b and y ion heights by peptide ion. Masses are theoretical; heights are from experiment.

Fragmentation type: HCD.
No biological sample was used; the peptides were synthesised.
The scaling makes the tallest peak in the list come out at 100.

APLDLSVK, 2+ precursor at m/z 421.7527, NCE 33
147.113(31) "y1"
169.097(17) "b2"
246.181(7) "y2"
282.181(3) "b3"
333.213(11) "y3"
386.234(100) "y7²⁺"
397.208(9) "b4"
446.297(18) "y4"
510.292(3) "b5"
561.324(42) "y5"
674.408(62) "y6"
771.461(15) "y7"

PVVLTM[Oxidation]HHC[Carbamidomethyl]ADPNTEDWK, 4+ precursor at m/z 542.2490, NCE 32
147.113(20) "y1"
197.128(50) "b2"
296.197(21) "b3"
333.192(69) "y2"
339.658(3) "y5²⁺"
364.509(5) "b9³⁺"
388.188(2) "b10³⁺"
409.281(3) "b4"
426.530(39) "b11³⁺"
445.206(10) "y7²⁺"
448.219(19) "y3"
466.245(6) "b8²⁺"
496.896(2) "b13³⁺"
538.238(3) "y9²⁺"
546.260(7) "b9²⁺"
577.262(23) "y4"
581.778(7) "b10²⁺"
639.292(100) "b11²⁺"
678.309(33) "y5"
687.818(5) "b12²⁺"
744.840(9) "b13²⁺"
792.352(10) "y6"
889.405(7) "y7"

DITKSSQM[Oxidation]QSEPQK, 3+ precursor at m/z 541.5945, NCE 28
147.113(5) "y1"
229.118(18) "b2"
330.166(3) "b3"
372.224(15) "y3"
380.695(2) "b7²⁺"
432.200(5) "y7²⁺"
454.213(5) "b8²⁺"
501.267(3) "y4"
518.242(2) "b9²⁺"
561.758(2) "b10²⁺"
588.299(14) "y5"
647.309(11) "y11²⁺"
697.833(100) "y12²⁺"
716.357(8) "y6"
738.835(1) "b13²⁺"
760.384(7) "b7"
863.393(3) "y7"
907.419(2) "b8"
1165.515(3) "y10"

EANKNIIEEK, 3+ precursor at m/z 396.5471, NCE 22
147.113(16) "y1"
259.645(12) "y4²⁺"
276.155(19) "y2"
316.187(6) "y5²⁺"
405.198(70) "y3"
437.256(6) "y7²⁺"
494.277(14) "y8²⁺"
518.282(100) "y4"
557.268(10) "b5"
631.366(6) "y5"
670.352(7) "b6"
745.409(2) "y6"

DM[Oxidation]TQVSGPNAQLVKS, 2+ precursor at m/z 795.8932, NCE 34
106.050(1) "y1"
234.145(60) "y2"
263.070(100) "b2"
333.213(12) "y3"
364.117(28) "b3"
428.748(1) "y8²⁺"
446.297(13) "y4"
492.176(25) "b4"
574.356(11) "y5"
591.244(16) "b5"
645.393(8) "y6"
678.276(2) "b6"
743.372(1) "b14²⁺"
856.489(15) "y8"
913.510(27) "y9"
1000.542(62) "y10"
1017.431(2) "b10"
1099.611(25) "y11"
1227.669(4) "y12"
1328.717(6) "y13"

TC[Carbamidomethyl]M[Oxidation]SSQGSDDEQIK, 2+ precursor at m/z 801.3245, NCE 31
147.113(17) "y1"
260.197(13) "y2"
262.086(76) "b2"
388.255(9) "y3"
409.121(17) "b3"
496.153(11) "b4"
517.298(17) "y4"
583.185(8) "b5"
632.325(19) "y5"
670.785(11) "y12²⁺"
747.352(18) "y6"
750.801(10) "y13²⁺"
834.384(15) "y7"
891.405(100) "y8"
1019.464(21) "y9"
1106.496(53) "y10"
1193.528(50) "y11"
1340.563(37) "y12"

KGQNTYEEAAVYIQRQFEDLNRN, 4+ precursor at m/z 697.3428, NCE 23
133.061(3) "y1"
258.648(1) "y4²⁺"
265.140(1) "b5²⁺"
289.162(1) "y2"
314.182(1) "b3"
346.672(1) "b6²⁺"
380.683(1) "y6²⁺"
403.205(4) "y3"
411.193(3) "b7²⁺"
428.225(1) "b4"
454.217(1) "y7²⁺"
475.714(14) "b8²⁺"
478.248(2) "y11³⁺"
511.233(30) "b9²⁺"
516.289(4) "y4"
529.273(4) "b5"
532.602(10) "y12³⁺"
546.751(28) "b10²⁺"
565.625(7) "y13³⁺"
584.629(1) "b15³⁺"
589.304(3) "y14³⁺"
596.286(23) "b11²⁺"
596.297(23) "y9²⁺"
612.983(1) "y15³⁺"
627.315(1) "b16³⁺"
631.316(7) "y5"
655.997(1) "y16³⁺"
660.326(24) "y10²⁺"
676.338(2) "b17³⁺"
677.817(6) "b12²⁺"
692.336(6) "b6"
716.868(40) "y11²⁺"
734.359(2) "b13²⁺"
760.358(5) "y6"
798.389(100) "b14²⁺"
798.400(100) "y12²⁺"
821.379(6) "b7"
847.934(42) "y13²⁺"
876.439(2) "b15²⁺"
883.453(30) "y14²⁺"
885.437(2) "b22³⁺"
907.427(2) "y7"
918.971(9) "y15²⁺"
940.469(3) "b16²⁺"
950.421(11) "b8"
983.492(4) "y16²⁺"
1014.003(1) "b17²⁺"
1021.458(9) "b9"
1035.485(1) "y8"
1048.014(2) "y17²⁺"
1092.496(18) "b10"
1136.037(1) "b19²⁺"
1191.564(5) "b11"
1191.587(5) "y9"
1192.579(3) "b20²⁺"
1354.627(1) "b12"

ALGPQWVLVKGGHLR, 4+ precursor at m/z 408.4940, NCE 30
175.119(13) "y1"
185.128(41) "b2"
213.135(3) "y3²⁺"
241.645(1) "y4²⁺"
242.150(8) "b3"
256.161(1) "y7³⁺"
270.156(10) "y5²⁺"
288.203(8) "y2"
293.856(7) "y8³⁺"
326.878(3) "y9³⁺"
334.204(67) "y6²⁺"
339.203(1) "b4"
383.738(41) "y7²⁺"
388.905(2) "y10³⁺"
425.262(4) "y3"
431.591(3) "y11³⁺"
440.280(83) "y8²⁺"
463.942(75) "y12³⁺"
467.261(6) "b5"
482.283(13) "y4"
482.949(26) "y13³⁺"
489.814(53) "y9²⁺"
520.644(1) "y14³⁺"
539.305(100) "y5"
575.343(1) "b11²⁺"
582.854(72) "y10²⁺"
646.883(34) "y11²⁺"
653.341(7) "b6"
667.400(55) "y6"
695.409(4) "y12²⁺"
723.920(5) "y13²⁺"
766.468(22) "y7"
879.552(18) "y8"
978.621(6) "y9"
1164.700(1) "y10"

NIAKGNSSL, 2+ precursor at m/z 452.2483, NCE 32
132.102(39) "y1"
219.134(20) "y2"
228.134(31) "b2"
299.171(8) "b3"
306.166(5) "y3"
420.209(2) "y4"
477.230(4) "y5"
484.288(2) "b5"
598.331(4) "b6"
605.325(18) "y6"
676.362(100) "y7"
685.363(8) "b7"
772.395(3) "b8"
789.446(3) "y8"

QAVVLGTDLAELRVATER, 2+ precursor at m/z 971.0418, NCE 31
175.119(50) "y1"
200.103(31) "b2"
299.171(45) "b3"
304.162(4) "y2"
398.240(17) "b4"
476.246(4) "y4"
511.324(4) "b5"
575.315(11) "y5"
579.336(100) "y10²⁺"
636.849(4) "y11²⁺"
715.884(5) "y13²⁺"
772.426(4) "y14²⁺"
784.420(6) "b8"
844.500(20) "y7"
871.494(6) "y16²⁺"
1157.664(20) "y10"
1766.965(4) "b17"

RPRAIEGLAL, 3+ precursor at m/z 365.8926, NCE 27
132.102(51) "y1"
203.139(10) "y2"
241.153(1) "b4²⁺"
297.695(1) "b5²⁺"
362.217(6) "b6²⁺"
390.727(44) "b7²⁺"
447.269(100) "b8²⁺"
482.788(87) "b9²⁺"
780.448(6) "b7"
893.532(5) "b8"

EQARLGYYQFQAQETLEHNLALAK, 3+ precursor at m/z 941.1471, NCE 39
147.113(56) "y1"
218.150(61) "y2"
258.108(31) "b2"
329.146(16) "b3"
331.234(23) "y3"
383.732(6) "y7²⁺"
402.271(23) "y4"
485.247(30) "b4"
491.243(6) "b8²⁺"
515.355(14) "y5"
598.331(12) "b5"
628.807(8) "b10²⁺"
629.398(23) "y6"
655.352(29) "b6"
728.354(5) "b12²⁺"
766.457(26) "y7"
818.416(88) "b7"
895.500(15) "y8"
981.479(100) "b8"
1097.022(6) "b18²⁺"
1109.537(94) "b9"
1210.585(7) "b20²⁺"
1256.606(27) "b10"
1384.664(11) "b11"
1437.770(7) "y13"
1455.702(9) "b12"